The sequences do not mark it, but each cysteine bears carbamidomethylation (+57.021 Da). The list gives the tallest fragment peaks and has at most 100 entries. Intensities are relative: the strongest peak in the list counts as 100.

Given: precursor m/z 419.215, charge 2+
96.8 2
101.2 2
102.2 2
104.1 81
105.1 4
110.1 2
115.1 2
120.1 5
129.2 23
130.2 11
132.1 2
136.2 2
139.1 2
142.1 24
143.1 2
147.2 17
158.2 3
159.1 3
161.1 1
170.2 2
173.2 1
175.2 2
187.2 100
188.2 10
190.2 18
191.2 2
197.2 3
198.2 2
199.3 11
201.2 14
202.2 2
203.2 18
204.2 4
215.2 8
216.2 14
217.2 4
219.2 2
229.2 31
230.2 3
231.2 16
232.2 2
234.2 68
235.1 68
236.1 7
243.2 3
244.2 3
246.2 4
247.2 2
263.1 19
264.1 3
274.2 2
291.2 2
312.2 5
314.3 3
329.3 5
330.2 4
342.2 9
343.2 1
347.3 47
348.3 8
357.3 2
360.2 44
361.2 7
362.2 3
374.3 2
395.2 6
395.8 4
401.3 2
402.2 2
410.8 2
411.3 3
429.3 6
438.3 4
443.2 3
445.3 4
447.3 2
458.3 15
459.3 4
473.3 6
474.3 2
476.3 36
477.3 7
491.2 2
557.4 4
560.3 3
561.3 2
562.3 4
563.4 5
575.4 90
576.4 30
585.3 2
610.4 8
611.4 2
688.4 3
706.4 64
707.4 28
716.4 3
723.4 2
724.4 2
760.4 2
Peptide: MMVEISK - very high
Modified residues: none
Formula: C35H64N8O11S2
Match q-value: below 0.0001
From protein: Thermosome (Nmar_1577, A9A5Z5)
Taxon: Nitrosopumilus maritimus
Peak labels:
129.2 y1-H2O
147.2 y1
216.2 y2-H2O
234.2 y2
235.1 a2
263.1 b2
329.3 y3-H2O
347.3 y3
458.3 y4-H2O
473.3 b4-H2O
474.3 b4-H2O M+1
476.3 y4
477.3 y4 M+1
557.4 y5-H2O
575.4 y5
576.4 y5 M+1
688.4 y6-H2O
706.4 y6
707.4 y6 M+1

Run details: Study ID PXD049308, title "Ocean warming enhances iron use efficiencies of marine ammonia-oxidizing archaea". Sampled organism(s): Nitrosopumilus maritimus SCM1. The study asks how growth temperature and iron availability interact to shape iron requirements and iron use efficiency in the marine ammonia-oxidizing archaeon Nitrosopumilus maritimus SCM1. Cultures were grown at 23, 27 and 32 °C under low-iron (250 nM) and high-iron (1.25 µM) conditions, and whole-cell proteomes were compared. Experimental condition: strain: SCM1; material: whole cells; medium: trace metal clean medium with 1 mM ammonia. Cleaved with trypsin. Tandem mass spectra were obtained on Orbitrap Fusion. Expect fragment mass errors of up to 0.5 m/z.